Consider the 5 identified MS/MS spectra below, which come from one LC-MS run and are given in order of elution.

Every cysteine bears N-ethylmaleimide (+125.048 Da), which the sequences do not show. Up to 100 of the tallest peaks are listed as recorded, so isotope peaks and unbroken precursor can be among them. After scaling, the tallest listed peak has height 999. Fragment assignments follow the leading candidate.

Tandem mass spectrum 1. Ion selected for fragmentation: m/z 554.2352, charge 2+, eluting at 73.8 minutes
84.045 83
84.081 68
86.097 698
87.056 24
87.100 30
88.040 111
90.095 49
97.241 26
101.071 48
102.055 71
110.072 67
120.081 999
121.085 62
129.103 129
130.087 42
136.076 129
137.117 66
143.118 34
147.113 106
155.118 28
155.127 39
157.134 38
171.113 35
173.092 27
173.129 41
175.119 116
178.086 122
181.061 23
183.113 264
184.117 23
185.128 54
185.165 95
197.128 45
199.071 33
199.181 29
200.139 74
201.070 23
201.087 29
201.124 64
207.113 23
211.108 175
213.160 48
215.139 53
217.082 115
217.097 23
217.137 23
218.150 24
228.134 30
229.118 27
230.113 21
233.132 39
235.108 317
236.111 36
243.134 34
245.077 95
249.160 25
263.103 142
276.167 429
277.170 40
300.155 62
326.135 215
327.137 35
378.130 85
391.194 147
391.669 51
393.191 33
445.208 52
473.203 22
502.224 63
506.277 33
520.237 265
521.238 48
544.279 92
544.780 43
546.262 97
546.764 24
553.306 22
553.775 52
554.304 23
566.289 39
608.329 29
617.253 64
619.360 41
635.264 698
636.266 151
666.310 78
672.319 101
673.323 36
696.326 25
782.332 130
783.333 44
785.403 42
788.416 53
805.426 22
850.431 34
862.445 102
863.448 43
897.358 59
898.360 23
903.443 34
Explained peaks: 175.119 -> y1 | 276.167 -> y2 | 391.194 -> y3 | 520.237 -> y4 | 635.264 -> y5 | 782.332 -> y6 | 391.669 -> y6^2 | 897.358 -> y7 | 211.108 -> b2 | 326.135 -> b3 | 473.203 -> b4 | 502.224 -> y4-18 | 617.253 -> y5-18 | 84.045 -> a1 | 183.113 -> a2 | 445.208 -> a4 | 199.071 -> DT-18 internal | 217.082 -> DT internal | 235.108 -> DF-28 internal | 245.077 -> DE internal | 263.103 -> DF internal | 378.130 -> DFD internal | 88.040 -> immonium D | 101.071 -> immonium Q | 102.055 -> immonium E | 120.081 -> immonium F | 121.085 -> immonium F M+1 | 184.117 -> a2 M+1 | 236.111 -> DF-28 internal M+1 | 277.170 -> y2 M+1 | 327.137 -> b3 M+1 | 521.238 -> y4 M+1 | 636.266 -> y5 M+1 | 783.333 -> y6 M+1 | 898.360 -> y7 M+1
Interpretation: (-17.03)-QVDFDEDTR (prob. 99%)
Modifications: cyclisation to pyroglutamate on the N-terminus | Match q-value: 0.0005 | Precursor neutral mass: 1106.456 Da | Order not shown by the fragments: Q1-V2

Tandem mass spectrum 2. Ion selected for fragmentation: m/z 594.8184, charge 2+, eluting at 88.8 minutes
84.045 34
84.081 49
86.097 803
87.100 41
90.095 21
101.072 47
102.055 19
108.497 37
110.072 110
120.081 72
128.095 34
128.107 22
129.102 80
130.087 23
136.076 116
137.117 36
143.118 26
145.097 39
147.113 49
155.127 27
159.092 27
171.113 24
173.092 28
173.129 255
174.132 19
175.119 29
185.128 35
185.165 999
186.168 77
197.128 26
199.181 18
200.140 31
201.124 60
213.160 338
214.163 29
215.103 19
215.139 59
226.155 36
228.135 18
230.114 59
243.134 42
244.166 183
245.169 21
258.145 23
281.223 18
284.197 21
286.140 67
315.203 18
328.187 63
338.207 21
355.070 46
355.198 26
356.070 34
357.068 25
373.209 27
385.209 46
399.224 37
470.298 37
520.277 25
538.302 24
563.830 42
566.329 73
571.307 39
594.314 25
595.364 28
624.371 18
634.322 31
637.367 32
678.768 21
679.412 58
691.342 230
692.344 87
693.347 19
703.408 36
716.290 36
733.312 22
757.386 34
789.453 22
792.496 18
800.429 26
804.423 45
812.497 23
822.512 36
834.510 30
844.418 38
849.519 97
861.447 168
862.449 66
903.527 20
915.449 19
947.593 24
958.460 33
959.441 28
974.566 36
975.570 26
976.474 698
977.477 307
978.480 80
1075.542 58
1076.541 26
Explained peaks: 147.113 -> y1 | 244.166 -> y2 | 373.209 -> y3 | 520.277 -> y4 | 634.322 -> y5 | 691.342 -> y6 | 804.423 -> y7 | 861.447 -> y8 | 976.474 -> y9 | 1075.542 -> y10 | 213.160 -> b2 | 328.187 -> b3 | 385.209 -> b4 | 129.102 -> y1-18 | 130.087 -> y1-17 | 226.155 -> y2-18 | 355.198 -> y3-18 | 844.418 -> y8-17 | 958.460 -> y9-18 | 959.441 -> y9-17 | 185.165 -> a2 | 143.118 -> GL-28 internal | 171.113 -> GL internal | 215.103 -> VD internal | 228.135 -> GLG internal | 286.140 -> DGL internal | 84.045 -> immonium E-18 | 84.081 -> immonium K-17 | 86.097 -> immonium L/I | 102.055 -> immonium E | 120.081 -> immonium F | 87.100 -> immonium L/I M+1 | 186.168 -> a2 M+1 | 214.163 -> b2 M+1 | 245.169 -> y2 M+1 | 692.344 -> y6 M+1 | 693.347 -> y6 M+2 | 862.449 -> y8 M+1 | 977.477 -> y9 M+1 | 978.480 -> y9 M+2 | 1076.541 -> y10 M+1
Interpretation: LVDGLGNFEPK (prob. 99%)
Modifications: none | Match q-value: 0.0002 | Precursor neutral mass: 1187.622 Da | Order not shown by the fragments: none

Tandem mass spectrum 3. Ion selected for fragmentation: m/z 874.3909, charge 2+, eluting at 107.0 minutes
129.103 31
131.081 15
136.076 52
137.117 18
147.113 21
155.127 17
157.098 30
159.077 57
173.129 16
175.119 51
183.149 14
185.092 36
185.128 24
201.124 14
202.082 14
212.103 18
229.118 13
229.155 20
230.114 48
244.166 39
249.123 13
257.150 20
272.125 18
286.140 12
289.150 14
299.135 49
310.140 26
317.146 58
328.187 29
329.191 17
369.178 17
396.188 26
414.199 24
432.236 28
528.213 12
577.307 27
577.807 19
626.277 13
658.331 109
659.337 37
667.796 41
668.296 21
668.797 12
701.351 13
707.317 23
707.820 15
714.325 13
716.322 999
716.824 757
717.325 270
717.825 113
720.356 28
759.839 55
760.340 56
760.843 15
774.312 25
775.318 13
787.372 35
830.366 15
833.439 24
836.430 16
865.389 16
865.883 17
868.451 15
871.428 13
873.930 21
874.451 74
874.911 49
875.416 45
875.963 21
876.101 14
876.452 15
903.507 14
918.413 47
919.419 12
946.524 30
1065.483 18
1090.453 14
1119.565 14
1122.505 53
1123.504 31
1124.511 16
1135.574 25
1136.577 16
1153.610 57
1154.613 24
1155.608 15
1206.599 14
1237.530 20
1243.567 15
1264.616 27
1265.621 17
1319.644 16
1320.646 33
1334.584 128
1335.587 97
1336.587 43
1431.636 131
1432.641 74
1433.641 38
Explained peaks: 175.119 -> y1 | 432.236 -> y3 | 658.331 -> y5 | 787.372 -> y6 | 918.413 -> y7 | 1065.483 -> y8 | 1122.505 -> y9 | 1237.530 -> y10 | 1334.584 -> y11 | 667.796 -> y11^2 | 1431.636 -> y12 | 716.322 -> y12^2 | 759.839 -> y13^2 | 159.077 -> b2 | 230.114 -> b3 | 317.146 -> b4 | 414.199 -> b5 | 626.277 -> b7 | 830.366 -> b9 | 1090.453 -> b11 | 707.317 -> y12-18^2 | 212.103 -> b3-18 | 299.135 -> b4-18 | 396.188 -> b5-18 | 131.081 -> a2 | 289.150 -> a4 | 865.389 -> precursor-18^2 | 157.098 -> SP-28 internal | 185.092 -> SP internal | 310.140 -> PPD internal | 659.337 -> y5 M+1 | 668.296 -> y11^2 M+1 | 668.797 -> y11^2 M+2 | 707.820 -> y12-18^2 M+1 | 716.824 -> y12^2 M+1 | 717.325 -> y12^2 M+2 | 717.825 -> y12^2 M+3 | 760.340 -> y13^2 M+1 | 760.843 -> y13^2 M+2 | 919.419 -> y7 M+1 | 1123.504 -> y9 M+1 | 1124.511 -> y9 M+2 | 1335.587 -> y11 M+1 | 1336.587 -> y11 M+2 | 1432.641 -> y12 M+1 | 1433.641 -> y12 M+2
Interpretation: TGASPPDGFMEPEAWR (prob. 99%)
Modifications: none | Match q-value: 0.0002 | Precursor neutral mass: 1746.767 Da | Order not shown by the fragments: T1-G2, P12-E13, A14-W15

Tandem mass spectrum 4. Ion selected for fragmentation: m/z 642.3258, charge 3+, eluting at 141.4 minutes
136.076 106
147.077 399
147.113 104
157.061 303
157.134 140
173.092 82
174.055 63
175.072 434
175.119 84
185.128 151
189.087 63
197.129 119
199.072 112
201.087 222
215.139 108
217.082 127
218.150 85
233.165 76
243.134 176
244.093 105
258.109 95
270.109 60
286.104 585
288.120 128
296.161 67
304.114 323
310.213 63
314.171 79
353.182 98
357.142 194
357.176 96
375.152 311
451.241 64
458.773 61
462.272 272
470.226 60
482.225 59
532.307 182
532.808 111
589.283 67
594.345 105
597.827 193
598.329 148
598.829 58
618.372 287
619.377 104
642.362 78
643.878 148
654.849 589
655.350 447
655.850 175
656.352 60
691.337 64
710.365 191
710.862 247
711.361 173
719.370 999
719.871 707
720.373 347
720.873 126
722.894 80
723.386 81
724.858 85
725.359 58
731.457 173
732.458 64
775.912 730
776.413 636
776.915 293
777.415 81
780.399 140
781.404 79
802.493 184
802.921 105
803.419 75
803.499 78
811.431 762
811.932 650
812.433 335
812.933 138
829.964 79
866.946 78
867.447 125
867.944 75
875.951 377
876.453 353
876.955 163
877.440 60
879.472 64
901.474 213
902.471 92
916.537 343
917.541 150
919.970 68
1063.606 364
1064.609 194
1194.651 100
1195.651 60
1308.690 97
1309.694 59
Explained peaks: 147.113 -> y1 | 218.150 -> y2 | 462.272 -> y4 | 618.372 -> y5 | 731.457 -> y6 | 802.493 -> y7 | 916.537 -> y8 | 458.773 -> y8^2 | 1063.606 -> y9 | 532.307 -> y9^2 | 1194.651 -> y10 | 597.827 -> y10^2 | 1308.690 -> y11 | 654.849 -> y11^2 | 719.370 -> y12^2 | 775.912 -> y13^2 | 811.431 -> y14^2 | 875.951 -> y15^2 | 175.072 -> b2 | 304.114 -> b3 | 375.152 -> b4 | 710.365 -> y12-18^2 | 710.862 -> y12-17^2 | 802.921 -> y14-17^2 | 866.946 -> y15-18^2 | 867.447 -> y15-17^2 | 157.061 -> b2-18 | 286.104 -> b3-18 | 357.142 -> b4-18 | 470.226 -> b5-18 | 147.077 -> a2 | 157.134 -> AL-28 internal | 173.092 -> EA-28 internal | 185.128 -> AL internal | 189.087 -> SE-28 internal | 199.072 -> SE-18 internal | 201.087 -> EA internal | 215.139 -> LE-28 internal | 217.082 -> SE internal | 243.134 -> LE internal | 244.093 -> EN internal | 270.109 -> SEA-18 internal | 288.120 -> SEA internal | 296.161 -> EAL-18 internal | 314.171 -> EAL internal | 357.176 -> LEN internal | 532.808 -> y9^2 M+1 | 598.329 -> y10^2 M+1 | 598.829 -> y10^2 M+2 | 619.377 -> y5 M+1 | 655.350 -> y11^2 M+1 | 655.850 -> y11^2 M+2 | 656.352 -> y11^2 M+3 | 711.361 -> y12-17^2 M+1 | 719.871 -> y12^2 M+1 | 720.373 -> y12^2 M+2 | 720.873 -> y12^2 M+3 | 732.458 -> y6 M+1 | 776.413 -> y13^2 M+1 | 776.915 -> y13^2 M+2 | 777.415 -> y13^2 M+3 | 803.419 -> y14-17^2 M+1 | 803.499 -> y7 M+1 | 811.932 -> y14^2 M+1 | 812.433 -> y14^2 M+2 | 812.933 -> y14^2 M+3 | 867.944 -> y15-17^2 M+1 | 876.453 -> y15^2 M+1 | 876.955 -> y15^2 M+2 | 917.541 -> y8 M+1 | 1064.609 -> y9 M+1 | 1195.651 -> y10 M+1 | 1309.694 -> y11 M+1
Interpretation: SSEALENMFNAIRPFAK (prob. 99%)
Modifications: none | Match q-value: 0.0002 | Precursor neutral mass: 1923.956 Da | Order not shown by the fragments: P14-F15

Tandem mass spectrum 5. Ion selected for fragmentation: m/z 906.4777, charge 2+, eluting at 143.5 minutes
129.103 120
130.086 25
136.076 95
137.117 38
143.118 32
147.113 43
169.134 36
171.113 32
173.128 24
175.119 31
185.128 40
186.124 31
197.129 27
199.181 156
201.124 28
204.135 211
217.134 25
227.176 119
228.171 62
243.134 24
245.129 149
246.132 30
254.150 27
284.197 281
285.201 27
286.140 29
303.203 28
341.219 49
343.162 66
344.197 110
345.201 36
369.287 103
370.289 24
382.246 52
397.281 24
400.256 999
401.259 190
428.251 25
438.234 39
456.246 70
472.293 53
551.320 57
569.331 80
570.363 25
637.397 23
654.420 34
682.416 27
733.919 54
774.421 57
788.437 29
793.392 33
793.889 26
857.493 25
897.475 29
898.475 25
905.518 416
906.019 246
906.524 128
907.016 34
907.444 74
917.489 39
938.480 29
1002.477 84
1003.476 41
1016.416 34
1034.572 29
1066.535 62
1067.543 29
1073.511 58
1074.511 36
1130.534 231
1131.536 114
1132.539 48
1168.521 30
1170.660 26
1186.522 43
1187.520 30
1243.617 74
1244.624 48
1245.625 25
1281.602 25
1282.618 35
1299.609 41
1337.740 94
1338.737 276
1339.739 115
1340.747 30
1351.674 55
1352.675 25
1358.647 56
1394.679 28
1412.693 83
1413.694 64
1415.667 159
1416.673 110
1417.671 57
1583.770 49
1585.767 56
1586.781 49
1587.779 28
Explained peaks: 147.113 -> y1 | 204.135 -> y2 | 303.203 -> y3 | 400.256 -> y4 | 570.363 -> y6 | 774.421 -> y8 | 1002.477 -> y9 | 1073.511 -> y10 | 1130.534 -> y11 | 1243.617 -> y12 | 1358.647 -> y13 | 1415.667 -> y14 | 1585.767 -> y16 | 793.392 -> y16^2 | 227.176 -> b2 | 284.197 -> b3 | 397.281 -> b4 | 569.331 -> b6 | 682.416 -> b7 | 1299.609 -> b13 | 1412.693 -> b14 | 129.103 -> y1-18 | 130.086 -> y1-17 | 186.124 -> y2-18 | 382.246 -> y4-18 | 938.480 -> y9-64 | 1066.535 -> y11-64 | 1351.674 -> y14-64 | 551.320 -> b6-18 | 1281.602 -> b13-18 | 1394.679 -> b14-18 | 199.181 -> a2 | 369.287 -> a4 | 654.420 -> a7 | 897.475 -> precursor-18^2 | 143.118 -> LG-28 internal | 169.134 -> PV-28 internal | 171.113 -> LG internal | 197.129 -> PV internal | 254.150 -> PVG internal | 286.140 -> LGD internal | 341.219 -> LGLG internal | 343.162 -> GLGD internal | 285.201 -> b3 M+1 | 370.289 -> a4 M+1 | 401.259 -> y4 M+1 | 793.889 -> y16^2 M+1 | 1003.476 -> y9 M+1 | 1067.543 -> y11-64 M+1 | 1074.511 -> y10 M+1 | 1131.536 -> y11 M+1 | 1132.539 -> y11 M+2 | 1244.624 -> y12 M+1 | 1245.625 -> y12 M+2 | 1352.675 -> y14-64 M+1 | 1413.694 -> b14 M+1 | 1416.673 -> y14 M+1 | 1417.671 -> y14 M+2 | 1586.781 -> y16 M+1 | 1587.779 -> y16 M+2
Interpretation: ILGLGDLGACGM(+15.99)GIPVGK (prob. 99%)
Modifications: oxidation on M12 | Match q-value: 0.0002 | Precursor neutral mass: 1810.941 Da | Order not shown by the fragments: G11-M12

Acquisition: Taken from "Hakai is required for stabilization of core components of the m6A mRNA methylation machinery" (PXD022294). The sample was prepared from Drosophila melanogaster. Experimental condition: strain: S2R+; material: cells; silac mix: Hakai knockdown (heavy) vs lacZ control knockdown (light), forward. Digestion protease: trypsin. Instrument and fragmentation method: Q Exactive Plus, HCD.